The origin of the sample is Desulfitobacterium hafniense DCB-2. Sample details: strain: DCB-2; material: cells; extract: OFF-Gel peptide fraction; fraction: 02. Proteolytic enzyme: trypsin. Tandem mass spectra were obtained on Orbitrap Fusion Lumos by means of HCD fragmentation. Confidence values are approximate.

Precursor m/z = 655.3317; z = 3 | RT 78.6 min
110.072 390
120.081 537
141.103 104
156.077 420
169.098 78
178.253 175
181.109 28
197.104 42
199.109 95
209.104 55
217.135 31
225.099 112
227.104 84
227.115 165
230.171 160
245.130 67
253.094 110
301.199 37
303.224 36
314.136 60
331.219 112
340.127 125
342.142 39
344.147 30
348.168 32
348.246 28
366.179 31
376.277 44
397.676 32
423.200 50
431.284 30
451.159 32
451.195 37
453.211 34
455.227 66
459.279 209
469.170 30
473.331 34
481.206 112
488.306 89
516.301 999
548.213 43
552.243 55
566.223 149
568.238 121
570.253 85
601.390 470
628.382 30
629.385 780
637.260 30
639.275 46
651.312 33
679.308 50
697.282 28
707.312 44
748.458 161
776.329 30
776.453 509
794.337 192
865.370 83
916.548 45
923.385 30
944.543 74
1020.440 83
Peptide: (tmt)-TQGIFPAPESHDLDAH
Probability: 0.99
Calculated monoisotopic mass: 1962.9638 Da; Precursor mass error: +4.8 ppm; Intensity explained: 87%; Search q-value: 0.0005; Taxon: Desulfitobacterium hafniense; Residues the ladder does not order: P6-A7
Fragment assignments: immonium H 110.072, immonium F 120.081, int(PA-28) 141.103, y1 156.077, int(PA) 169.098, int(SH-28) 197.104, int(PE-28) 199.109, y2-18 209.104, int(FP-28) 217.135, int(SH) 225.099, int(PE) 227.104, y2 227.115, cleaved tag 230.171, int(FP) 245.130, int(HD) 253.094, a1 303.224, int(PES) 314.136, b1 331.219, int(SHD) 340.127, y3 342.142, int(DLD) 344.147, int(HDL) 366.179, y7(2+) 397.676, a2 431.284, int(PESH) 451.195, int(SHDL) 453.211, y4 455.227, b2 459.279, int(ESHD) 469.170, int(HDLD) 481.206, a3 488.306, b3 516.301, y5-18 552.243, int(PESHD) 566.223, y5 570.253, a4 601.390, b4 629.385, int(PESHDL) 679.308, y6 707.312, a5 748.458, y7-18 776.329, b5 776.453, a7 916.548, y8 923.385, b7 944.543, y9 1020.440